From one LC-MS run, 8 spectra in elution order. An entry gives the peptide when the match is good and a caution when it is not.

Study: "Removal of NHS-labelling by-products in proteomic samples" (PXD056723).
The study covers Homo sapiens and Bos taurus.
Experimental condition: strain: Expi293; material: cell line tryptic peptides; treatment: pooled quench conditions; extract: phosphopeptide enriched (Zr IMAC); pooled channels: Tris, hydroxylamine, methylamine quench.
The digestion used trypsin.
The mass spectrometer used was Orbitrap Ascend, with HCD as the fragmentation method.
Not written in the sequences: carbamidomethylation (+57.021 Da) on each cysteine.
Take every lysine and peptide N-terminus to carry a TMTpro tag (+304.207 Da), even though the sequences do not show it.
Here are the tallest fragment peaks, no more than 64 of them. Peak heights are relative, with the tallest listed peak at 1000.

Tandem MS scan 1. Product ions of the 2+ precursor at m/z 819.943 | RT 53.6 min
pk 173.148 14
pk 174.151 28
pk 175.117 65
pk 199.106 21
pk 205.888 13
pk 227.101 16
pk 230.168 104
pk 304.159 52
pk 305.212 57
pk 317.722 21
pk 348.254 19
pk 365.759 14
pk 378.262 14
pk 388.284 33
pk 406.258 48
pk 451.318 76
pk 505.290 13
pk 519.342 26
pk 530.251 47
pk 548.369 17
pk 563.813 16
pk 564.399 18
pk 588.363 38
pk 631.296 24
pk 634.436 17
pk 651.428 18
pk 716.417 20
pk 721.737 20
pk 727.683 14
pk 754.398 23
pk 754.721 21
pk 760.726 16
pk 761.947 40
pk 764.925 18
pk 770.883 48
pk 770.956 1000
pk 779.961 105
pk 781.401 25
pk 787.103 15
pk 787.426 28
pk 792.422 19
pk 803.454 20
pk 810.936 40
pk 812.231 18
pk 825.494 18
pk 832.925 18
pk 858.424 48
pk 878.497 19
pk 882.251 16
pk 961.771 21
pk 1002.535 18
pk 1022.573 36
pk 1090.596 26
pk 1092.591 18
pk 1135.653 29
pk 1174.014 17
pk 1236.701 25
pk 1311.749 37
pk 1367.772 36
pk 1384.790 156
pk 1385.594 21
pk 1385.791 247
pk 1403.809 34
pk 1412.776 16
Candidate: TIS[Phospho]QSSSLK
Confidence in the match: 98%
Modified residues: phosphorylation on S3
Cleavages seen: 6 of 8
Observed mass: 1637.871 Da
Marked peaks:
* 305.212 = cleaved tag
* 378.262 = a1
* 406.258 = b1
* 451.318 = y1
* 519.342 = b2
* 564.399 = y2
* 588.363 = b3-H3PO4
* 651.428 = y3
* 716.417 = b4-H3PO4
* 770.956 = parent-H3PO4^2
* 803.454 = b5-H3PO4
* 810.936 = parent-H2O^2
* 825.494 = y5
* 1022.573 = y7-H3PO4
* 1090.596 = b8-H3PO4
* 1135.653 = y8-H3PO4

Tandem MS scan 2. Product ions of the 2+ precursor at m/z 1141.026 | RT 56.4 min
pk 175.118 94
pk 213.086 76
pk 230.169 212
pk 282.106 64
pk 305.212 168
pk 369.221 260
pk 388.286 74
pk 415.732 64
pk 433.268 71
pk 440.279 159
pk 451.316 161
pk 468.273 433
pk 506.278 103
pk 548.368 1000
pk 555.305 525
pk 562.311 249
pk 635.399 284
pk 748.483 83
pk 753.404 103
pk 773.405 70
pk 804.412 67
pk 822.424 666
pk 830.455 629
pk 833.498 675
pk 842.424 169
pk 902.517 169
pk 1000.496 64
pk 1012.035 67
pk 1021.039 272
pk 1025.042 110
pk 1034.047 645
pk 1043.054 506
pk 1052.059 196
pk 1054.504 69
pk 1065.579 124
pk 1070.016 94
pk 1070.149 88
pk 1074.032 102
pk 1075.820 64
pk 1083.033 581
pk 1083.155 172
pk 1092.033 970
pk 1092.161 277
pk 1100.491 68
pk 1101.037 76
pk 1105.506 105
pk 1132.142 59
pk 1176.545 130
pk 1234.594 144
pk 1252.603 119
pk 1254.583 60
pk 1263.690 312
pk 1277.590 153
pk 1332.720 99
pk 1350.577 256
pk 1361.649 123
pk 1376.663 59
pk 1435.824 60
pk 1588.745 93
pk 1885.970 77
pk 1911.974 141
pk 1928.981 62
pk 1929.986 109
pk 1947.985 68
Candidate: YSPTS[Phospho]PTYS[Phospho]PTSPK
Confidence in the match: 99%
Modified residues: phosphorylation on S5 and phosphorylation on S9
Cleavages seen: 9 of 13
Observed mass: 2280.037 Da
Marked peaks:
* 305.212 = cleaved tag
* 440.279 = a1
* 451.316 = y1
* 468.273 = b1
* 548.368 = y2
* 555.305 = b2
* 635.399 = y3
* 753.404 = b4
* 822.424 = b5-H3PO4
* 833.498 = y5
* 902.517 = y6-H3PO4
* 1000.496 = y6
* 1065.579 = y7-H3PO4
* 1092.033 = parent-H3PO4^2
* 1100.491 = b7-H2O
* 1263.690 = y9-H3PO4
* 1350.577 = b9-H3PO4
* 1361.649 = y9

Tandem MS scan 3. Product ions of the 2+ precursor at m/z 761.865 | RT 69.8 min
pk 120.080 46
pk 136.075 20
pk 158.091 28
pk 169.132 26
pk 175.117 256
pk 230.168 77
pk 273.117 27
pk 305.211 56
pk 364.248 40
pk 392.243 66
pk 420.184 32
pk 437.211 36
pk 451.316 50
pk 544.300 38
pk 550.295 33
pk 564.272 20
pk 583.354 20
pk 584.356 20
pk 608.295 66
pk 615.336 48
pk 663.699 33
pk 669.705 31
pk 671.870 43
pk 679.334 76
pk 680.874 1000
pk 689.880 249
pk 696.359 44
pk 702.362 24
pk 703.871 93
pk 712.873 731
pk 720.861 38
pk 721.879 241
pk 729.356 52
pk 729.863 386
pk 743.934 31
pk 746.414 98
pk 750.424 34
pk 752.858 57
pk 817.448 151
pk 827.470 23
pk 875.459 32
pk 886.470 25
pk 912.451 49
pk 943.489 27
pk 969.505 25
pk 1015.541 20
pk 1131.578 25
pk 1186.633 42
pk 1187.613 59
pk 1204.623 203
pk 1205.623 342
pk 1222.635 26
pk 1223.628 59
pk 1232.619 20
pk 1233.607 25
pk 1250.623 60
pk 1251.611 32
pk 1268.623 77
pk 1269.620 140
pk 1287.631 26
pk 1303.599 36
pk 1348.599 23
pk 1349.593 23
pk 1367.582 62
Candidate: SM[Oxidation]S[Phospho]APVIFDR
Confidence in the match: 98%
Modified residues: oxidation on M2 and phosphorylation on S3
Cleavages seen: 6 of 9
Observed mass: 1521.715 Da
Marked peaks:
* 120.080 = F immonium
* 158.091 = y1-NH3
* 175.117 = y1
* 273.117 = y2-NH3
* 305.211 = cleaved tag
* 364.248 = a1
* 392.243 = b1
* 420.184 = y3-NH3
* 437.211 = y3
* 550.295 = y4
* 608.295 = b3-H3PO4
* 679.334 = b4-H3PO4
* 712.873 = parent-H3PO4^2
* 729.863 = parent-CH4SO^2
* 746.414 = y6
* 752.858 = parent-H2O^2
* 817.448 = y7
* 875.459 = b6-H3PO4
* 886.470 = y8-H3PO4
* 1250.623 = b9-H3PO4
* 1348.599 = b9
* 1349.593 = b9 M+1

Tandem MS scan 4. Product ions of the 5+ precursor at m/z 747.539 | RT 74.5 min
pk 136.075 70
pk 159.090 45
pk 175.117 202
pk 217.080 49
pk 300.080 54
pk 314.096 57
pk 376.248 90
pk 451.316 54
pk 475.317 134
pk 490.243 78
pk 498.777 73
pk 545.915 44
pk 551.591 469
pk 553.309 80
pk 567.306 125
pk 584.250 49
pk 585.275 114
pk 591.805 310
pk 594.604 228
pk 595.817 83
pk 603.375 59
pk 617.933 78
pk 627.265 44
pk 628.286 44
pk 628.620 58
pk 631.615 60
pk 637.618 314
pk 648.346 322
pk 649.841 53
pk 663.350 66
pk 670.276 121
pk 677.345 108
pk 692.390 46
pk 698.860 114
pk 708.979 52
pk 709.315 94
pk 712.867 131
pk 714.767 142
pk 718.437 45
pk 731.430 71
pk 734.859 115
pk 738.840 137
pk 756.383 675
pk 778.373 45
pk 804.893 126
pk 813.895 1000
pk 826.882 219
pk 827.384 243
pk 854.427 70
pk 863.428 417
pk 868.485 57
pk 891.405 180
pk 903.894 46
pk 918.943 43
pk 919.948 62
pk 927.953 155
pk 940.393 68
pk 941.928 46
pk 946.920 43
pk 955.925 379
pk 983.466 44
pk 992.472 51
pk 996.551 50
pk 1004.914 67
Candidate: AVQQHQHGYDS[Phospho]DEEVDSELGTWEHQLRR
Confidence in the match: 95%
Modified residues: phosphorylation on S11
Cleavages seen: 19 of 27
Observed mass: 3732.659 Da
Marked peaks:
* 136.075 = Y immonium
* 159.090 = W immonium
* 175.117 = y1
* 217.080 = SE internal
* 376.248 = b1
* 475.317 = b2
* 490.243 = b10^3
* 498.777 = b6^2
* 567.306 = b7^2
* 584.250 = b12^3
* 591.805 = y9^2
* 595.817 = b8^2
* 603.375 = b3
* 627.265 = b13^3
* 648.346 = y10^2
* 670.276 = b14^3
* 677.345 = b9^2
* 692.390 = y5-NH3
* 712.867 = y11^2
* 731.430 = b4
* 734.859 = b10^2
* 756.383 = y12^2
* 804.893 = y13-H2O^2
* 813.895 = y13^2
* 826.882 = b12-H3PO4^2
* 827.384 = b12-H3PO4^2 M+1
* 854.427 = y14-H2O^2
* 863.428 = y14^2
* 868.485 = b5
* 891.405 = b13-H3PO4^2
* 918.943 = y15-H2O^2
* 927.953 = y15^2
* 940.393 = b13^2
* 955.925 = b14-H3PO4^2
* 983.466 = y16-H2O^2
* 992.472 = y16^2
* 996.551 = b6
* 1004.914 = b14^2

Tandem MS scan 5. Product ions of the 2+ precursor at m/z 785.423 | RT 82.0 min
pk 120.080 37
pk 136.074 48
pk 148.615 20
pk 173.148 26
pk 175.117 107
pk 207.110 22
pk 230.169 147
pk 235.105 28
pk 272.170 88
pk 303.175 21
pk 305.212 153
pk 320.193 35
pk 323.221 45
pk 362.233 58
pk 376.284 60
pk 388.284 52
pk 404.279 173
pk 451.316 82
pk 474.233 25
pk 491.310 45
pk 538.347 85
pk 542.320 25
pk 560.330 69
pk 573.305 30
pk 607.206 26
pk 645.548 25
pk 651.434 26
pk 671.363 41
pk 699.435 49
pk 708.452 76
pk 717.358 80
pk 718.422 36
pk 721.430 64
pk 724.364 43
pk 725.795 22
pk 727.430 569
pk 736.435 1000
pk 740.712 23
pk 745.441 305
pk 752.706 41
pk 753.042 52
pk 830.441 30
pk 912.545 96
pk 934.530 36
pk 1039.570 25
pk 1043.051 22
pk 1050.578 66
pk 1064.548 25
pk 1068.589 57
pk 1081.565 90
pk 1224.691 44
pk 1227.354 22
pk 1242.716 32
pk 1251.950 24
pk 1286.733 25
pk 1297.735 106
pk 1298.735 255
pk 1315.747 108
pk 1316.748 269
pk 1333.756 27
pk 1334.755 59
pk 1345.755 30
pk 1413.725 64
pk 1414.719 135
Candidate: VSS[Phospho]GFGLSK
Confidence in the match: 99%
Modified residues: phosphorylation on S3
Cleavages seen: 7 of 8
Observed mass: 1568.831 Da
Marked peaks:
* 120.080 = F immonium
* 305.212 = cleaved tag
* 376.284 = a1
* 404.279 = b1
* 451.316 = y1
* 491.310 = b2
* 538.347 = y2
* 560.330 = b3-H3PO4
* 651.434 = y3
* 708.452 = y4
* 736.435 = parent-H3PO4^2
* 912.545 = y6
* 934.530 = b7-H3PO4
* 1068.589 = y8-H3PO4

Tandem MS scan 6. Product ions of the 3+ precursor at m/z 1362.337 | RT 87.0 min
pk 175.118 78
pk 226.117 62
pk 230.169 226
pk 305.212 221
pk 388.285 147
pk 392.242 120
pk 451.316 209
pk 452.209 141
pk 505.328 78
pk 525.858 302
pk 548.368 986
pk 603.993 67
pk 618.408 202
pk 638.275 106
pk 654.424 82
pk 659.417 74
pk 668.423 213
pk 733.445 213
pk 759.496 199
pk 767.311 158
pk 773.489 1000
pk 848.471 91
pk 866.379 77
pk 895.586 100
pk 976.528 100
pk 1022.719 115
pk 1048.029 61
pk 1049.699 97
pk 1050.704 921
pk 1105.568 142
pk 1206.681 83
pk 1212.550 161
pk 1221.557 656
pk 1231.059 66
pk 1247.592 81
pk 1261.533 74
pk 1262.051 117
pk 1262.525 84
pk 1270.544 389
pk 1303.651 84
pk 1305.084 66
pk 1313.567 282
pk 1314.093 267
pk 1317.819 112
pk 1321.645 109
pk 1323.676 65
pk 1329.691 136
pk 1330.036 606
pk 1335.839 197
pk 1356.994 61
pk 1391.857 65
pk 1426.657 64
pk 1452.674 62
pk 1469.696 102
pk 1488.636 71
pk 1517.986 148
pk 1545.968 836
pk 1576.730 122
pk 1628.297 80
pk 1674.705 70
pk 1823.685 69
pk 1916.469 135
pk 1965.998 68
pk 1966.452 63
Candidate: SILKPSTPIPPQEGEEVGES[Phospho]SEEQDNAPK
Confidence in the match: 80%
Close rivals: SILKPSTPIPPQEGEEVGESS[Phospho]EEQDNAPK - 10%
Observed mass: 4083.989 Da
Marked peaks (top candidate):
* 226.117 = PQ internal
* 305.212 = cleaved tag
* 392.242 = b1
* 451.316 = y1
* 452.209 = PPQE internal
* 505.328 = b2
* 525.858 = b4^2
* 548.368 = y2
* 618.408 = b3
* 638.275 = PPQEGE internal
* 659.417 = b7-H2O^2
* 668.423 = b7^2
* 733.445 = y4
* 773.489 = b9^2
* 848.471 = y5
* 976.528 = y6
* 1050.704 = b4
* 1105.568 = y7
* 1221.557 = y20-H3PO4^2
* 1261.533 = y20-H2O^2
* 1270.544 = y20^2
* 1317.819 = b7-H2O
* 1321.645 = y9
* 1329.691 = parent-H3PO4^3
* 1330.036 = parent-H3PO4^3 M+1
* 1335.839 = b7
* 1488.636 = y10
* 1517.986 = a9
* 1545.968 = b9
* 1576.730 = y12-H3PO4
* 1674.705 = y12

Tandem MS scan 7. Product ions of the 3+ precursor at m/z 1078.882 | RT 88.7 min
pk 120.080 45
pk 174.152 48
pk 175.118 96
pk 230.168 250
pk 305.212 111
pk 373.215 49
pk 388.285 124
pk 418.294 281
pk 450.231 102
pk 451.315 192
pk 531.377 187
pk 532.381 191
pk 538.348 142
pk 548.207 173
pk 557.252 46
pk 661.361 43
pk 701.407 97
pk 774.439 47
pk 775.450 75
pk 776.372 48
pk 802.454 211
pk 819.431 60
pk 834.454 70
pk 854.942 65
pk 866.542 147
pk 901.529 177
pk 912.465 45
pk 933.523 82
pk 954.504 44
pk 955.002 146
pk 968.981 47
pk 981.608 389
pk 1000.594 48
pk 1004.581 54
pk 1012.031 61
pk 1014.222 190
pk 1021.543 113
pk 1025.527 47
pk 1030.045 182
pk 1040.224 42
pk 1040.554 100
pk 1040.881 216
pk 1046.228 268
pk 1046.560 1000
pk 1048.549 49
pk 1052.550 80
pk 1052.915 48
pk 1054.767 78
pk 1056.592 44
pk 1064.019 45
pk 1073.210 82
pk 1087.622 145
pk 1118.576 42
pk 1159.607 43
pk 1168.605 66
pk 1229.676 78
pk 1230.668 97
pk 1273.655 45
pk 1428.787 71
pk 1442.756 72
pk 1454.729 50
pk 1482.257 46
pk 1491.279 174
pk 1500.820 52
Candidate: LSQNSVNLS[Phospho]PSSHANNLSVVTYSK
Confidence in the match: 95%
Modified residues: phosphorylation on S9
Cleavages seen: 12 of 23
Observed mass: 3233.624 Da
Marked peaks:
* 305.212 = cleaved tag
* 418.294 = b1
* 451.315 = y1
* 538.348 = y2
* 701.407 = y3
* 802.454 = y4
* 819.431 = b13-H3PO4^2
* 834.454 = b5
* 854.942 = b14-H3PO4^2
* 901.529 = y5
* 933.523 = b6
* 954.504 = y15^2
* 968.981 = b16-H3PO4^2
* 1000.594 = y6
* 1025.527 = b17-H3PO4^2
* 1046.228 = parent-H3PO4^3
* 1073.210 = parent-NH3^3
* 1087.622 = y7
* 1118.576 = b19-H3PO4^2
* 1229.676 = b9-H3PO4
* 1428.787 = y10

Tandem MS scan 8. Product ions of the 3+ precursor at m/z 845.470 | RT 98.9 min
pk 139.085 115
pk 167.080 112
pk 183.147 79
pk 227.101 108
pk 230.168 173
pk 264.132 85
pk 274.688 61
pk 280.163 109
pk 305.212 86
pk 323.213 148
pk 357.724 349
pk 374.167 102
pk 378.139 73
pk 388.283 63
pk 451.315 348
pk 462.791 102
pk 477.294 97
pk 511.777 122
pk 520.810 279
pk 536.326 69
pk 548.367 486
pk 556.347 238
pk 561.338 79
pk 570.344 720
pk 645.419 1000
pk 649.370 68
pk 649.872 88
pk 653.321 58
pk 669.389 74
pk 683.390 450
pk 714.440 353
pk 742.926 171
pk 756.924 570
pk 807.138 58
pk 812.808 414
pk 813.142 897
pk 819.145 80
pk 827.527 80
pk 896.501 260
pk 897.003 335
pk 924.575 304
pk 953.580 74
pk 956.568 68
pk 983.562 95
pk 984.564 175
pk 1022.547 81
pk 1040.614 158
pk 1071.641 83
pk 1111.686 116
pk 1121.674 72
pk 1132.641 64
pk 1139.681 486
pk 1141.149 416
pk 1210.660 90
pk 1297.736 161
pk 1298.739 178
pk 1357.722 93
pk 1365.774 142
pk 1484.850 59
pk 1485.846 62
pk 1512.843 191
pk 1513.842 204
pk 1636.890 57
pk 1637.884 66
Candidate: SKESVPEFPLS[Phospho]PPK
Confidence in the match: 99%
Modified residues: phosphorylation on S11
Cleavages seen: 8 of 13
Observed mass: 2533.388 Da
Marked peaks:
* 227.101 = PE internal
* 274.688 = y2^2
* 305.212 = cleaved tag
* 323.213 = y3^2
* 357.724 = y4-H3PO4^2
* 374.167 = PEF internal
* 378.139 = PLS[Phospho] internal
* 451.315 = y1
* 462.791 = y6-H3PO4^2
* 477.294 = b3^2
* 511.777 = y6^2
* 520.810 = b4^2
* 536.326 = y7-H3PO4^2
* 548.367 = y2
* 561.338 = b5-H2O^2
* 570.344 = b5^2
* 645.419 = y3
* 649.370 = y9-H3PO4^2
* 649.872 = y9-H3PO4^2 M+1
* 683.390 = b7^2
* 714.440 = y4-H3PO4
* 756.924 = b8^2
* 812.808 = parent-H3PO4^3
* 813.142 = parent-H3PO4^3 M+1
* 827.527 = y5-H3PO4
* 896.501 = b11-H3PO4^2
* 897.003 = b11-H3PO4^2 M+1
* 924.575 = y6-H3PO4
* 953.580 = b3
* 1022.547 = y6
* 1040.614 = b4
* 1071.641 = y7-H3PO4
* 1111.686 = a5
* 1121.674 = b5-H2O
* 1139.681 = b5
* 1297.736 = y9-H3PO4
* 1298.739 = y9-H3PO4 M+1
* 1365.774 = b7
* 1484.850 = a8
* 1485.846 = a8 M+1
* 1512.843 = b8
* 1513.842 = b8 M+1